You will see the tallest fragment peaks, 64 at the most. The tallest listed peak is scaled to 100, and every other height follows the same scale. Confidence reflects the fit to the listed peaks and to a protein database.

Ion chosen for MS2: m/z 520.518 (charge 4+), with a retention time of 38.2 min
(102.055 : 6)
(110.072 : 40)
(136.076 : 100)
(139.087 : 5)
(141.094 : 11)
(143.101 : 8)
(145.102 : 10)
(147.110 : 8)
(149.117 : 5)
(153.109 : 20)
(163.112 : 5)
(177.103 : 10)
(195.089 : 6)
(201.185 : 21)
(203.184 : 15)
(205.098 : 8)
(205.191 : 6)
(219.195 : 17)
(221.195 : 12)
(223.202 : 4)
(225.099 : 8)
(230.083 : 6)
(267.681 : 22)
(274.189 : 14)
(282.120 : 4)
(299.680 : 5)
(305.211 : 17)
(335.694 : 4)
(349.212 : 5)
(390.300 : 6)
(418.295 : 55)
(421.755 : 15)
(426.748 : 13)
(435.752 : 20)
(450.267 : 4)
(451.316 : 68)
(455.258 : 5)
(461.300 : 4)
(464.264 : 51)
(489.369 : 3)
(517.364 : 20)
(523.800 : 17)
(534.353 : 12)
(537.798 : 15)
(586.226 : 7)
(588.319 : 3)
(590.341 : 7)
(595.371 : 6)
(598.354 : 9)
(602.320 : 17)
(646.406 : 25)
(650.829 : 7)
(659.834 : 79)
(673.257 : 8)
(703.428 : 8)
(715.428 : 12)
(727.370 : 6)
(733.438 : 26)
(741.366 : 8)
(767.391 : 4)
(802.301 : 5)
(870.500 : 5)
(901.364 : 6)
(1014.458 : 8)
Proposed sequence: [+304.2054]-LVESHGFEDYM[+15.9949]K[+304.2054] (prob. 0.99)
Molecular formula: C79[13C]14H143N21[15N]2O28S | Calculated monoisotopic mass: 2078.0604 Da | Backbone bonds with an ion: 11 of 11 | Source protein: Fatty acid-binding protein 5 (Fabp5, P55053) | Protein positions: 13-24
Peak assignments:
(102.055 : 6) Imm-E
(110.072 : 40) Imm-H
(136.076 : 100) Imm-Y
(139.087 : 5) unknown
(141.094 : 11) unknown
(143.101 : 8) unknown
(145.102 : 10) unknown
(147.110 : 8) unknown
(149.117 : 5) unknown
(153.109 : 20) unknown
(163.112 : 5) unknown
(177.103 : 10) int. GF-CO
(195.089 : 6) int. HG
(201.185 : 21) unknown
(203.184 : 15) unknown
(205.098 : 8) int. GF
(205.191 : 6) unknown
(219.195 : 17) unknown
(221.195 : 12) unknown
(223.202 : 4) unknown
(225.099 : 8) int. SH
(230.083 : 6) unknown
(267.681 : 22) y2-CH4SO 2+
(274.189 : 14) unknown
(282.120 : 4) int. SHG
(299.680 : 5) y2 2+
(305.211 : 17) tag ion
(335.694 : 4) unknown
(349.212 : 5) unknown
(390.300 : 6) a1
(418.295 : 55) b1
(421.755 : 15) unknown
(426.748 : 13) b5-H2O 2+
(435.752 : 20) b5 2+
(450.267 : 4) unknown
(451.316 : 68) y1
(455.258 : 5) b6-H2O 2+
(461.300 : 4) unknown
(464.264 : 51) b6 2+
(489.369 : 3) a2
(517.364 : 20) b2
(523.800 : 17) unknown
(534.353 : 12) y2-CH4SO
(537.798 : 15) b7 2+
(586.226 : 7) unknown
(588.319 : 3) unknown
(590.341 : 7) unknown
(595.371 : 6) unknown
(598.354 : 9) y2
(602.320 : 17) b8 2+
(646.406 : 25) b3
(650.829 : 7) b9-H2O 2+
(659.834 : 79) b9 2+
(673.257 : 8) unknown
(703.428 : 8) unknown
(715.428 : 12) b4-H2O
(727.370 : 6) unknown
(733.438 : 26) b4
(741.366 : 8) b10 2+
(767.391 : 4) unknown
(802.301 : 5) unknown
(870.500 : 5) b5
(901.364 : 6) unknown
(1014.458 : 8) unknown

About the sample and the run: Taxon: Rattus rattus. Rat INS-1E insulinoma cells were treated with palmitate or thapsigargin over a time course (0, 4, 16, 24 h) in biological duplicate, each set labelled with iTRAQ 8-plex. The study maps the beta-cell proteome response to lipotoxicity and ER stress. The digesting enzyme was trypsin. Fragmentation was carried out by HCD, with LTQ Orbitrap Velos as the instrument.